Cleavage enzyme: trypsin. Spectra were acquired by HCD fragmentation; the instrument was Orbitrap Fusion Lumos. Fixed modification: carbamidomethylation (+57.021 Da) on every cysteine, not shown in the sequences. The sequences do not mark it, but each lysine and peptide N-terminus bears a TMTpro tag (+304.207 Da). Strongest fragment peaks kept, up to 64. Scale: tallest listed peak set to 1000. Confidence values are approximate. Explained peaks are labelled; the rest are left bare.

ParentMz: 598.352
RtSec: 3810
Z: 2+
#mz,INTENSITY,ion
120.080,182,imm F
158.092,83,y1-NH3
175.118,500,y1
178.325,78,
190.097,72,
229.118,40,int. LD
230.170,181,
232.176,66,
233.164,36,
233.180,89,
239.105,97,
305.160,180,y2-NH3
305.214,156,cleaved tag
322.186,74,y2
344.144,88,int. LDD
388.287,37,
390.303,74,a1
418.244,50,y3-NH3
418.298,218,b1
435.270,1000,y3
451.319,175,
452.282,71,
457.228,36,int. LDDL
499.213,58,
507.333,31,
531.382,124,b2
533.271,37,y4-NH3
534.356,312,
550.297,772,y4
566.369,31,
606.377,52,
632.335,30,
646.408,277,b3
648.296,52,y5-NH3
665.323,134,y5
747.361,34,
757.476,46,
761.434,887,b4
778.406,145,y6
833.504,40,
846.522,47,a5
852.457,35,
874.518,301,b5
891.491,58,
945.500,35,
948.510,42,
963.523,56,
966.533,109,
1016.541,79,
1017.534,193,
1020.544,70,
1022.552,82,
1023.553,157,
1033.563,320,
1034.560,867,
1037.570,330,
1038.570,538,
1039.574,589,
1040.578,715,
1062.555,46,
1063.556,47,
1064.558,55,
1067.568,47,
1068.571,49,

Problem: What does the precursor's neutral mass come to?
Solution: The expression (m/z − 1.00728) × 2 evaluates to 1194.689 Da.

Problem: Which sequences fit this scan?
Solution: LLDDLFR (high)